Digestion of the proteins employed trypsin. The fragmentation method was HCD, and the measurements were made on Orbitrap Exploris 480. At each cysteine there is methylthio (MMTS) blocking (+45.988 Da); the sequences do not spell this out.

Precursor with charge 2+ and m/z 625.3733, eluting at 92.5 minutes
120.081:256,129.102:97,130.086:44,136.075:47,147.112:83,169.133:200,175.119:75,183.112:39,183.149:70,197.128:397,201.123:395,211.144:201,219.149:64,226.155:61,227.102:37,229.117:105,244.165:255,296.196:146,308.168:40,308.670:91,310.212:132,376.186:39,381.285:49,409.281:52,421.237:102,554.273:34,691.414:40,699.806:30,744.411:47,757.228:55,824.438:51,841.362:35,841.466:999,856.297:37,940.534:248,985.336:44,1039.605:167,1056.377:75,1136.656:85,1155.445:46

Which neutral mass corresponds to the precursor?
A neutral mass of 1248.732 Da follows from (m/z − 1.00728) × 2.

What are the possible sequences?
IPVVPGNVWIR, probability 0.99

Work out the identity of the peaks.
175.119 [y1]; 744.411 [y6]; 841.466 [y7]; 421.237 [y7++]; 940.534 [y8]; 1039.605 [y9]; 1136.656 [y10]; 211.144 [b2]; 310.212 [b3]; 409.281 [b4]; 824.438 [y7-NH3]; 183.149 [a2]; 381.285 [a4]; 169.133 [int PV-CO]; 197.128 [int PV]; 296.196 [int PVV]; 554.273 [int PGNVW]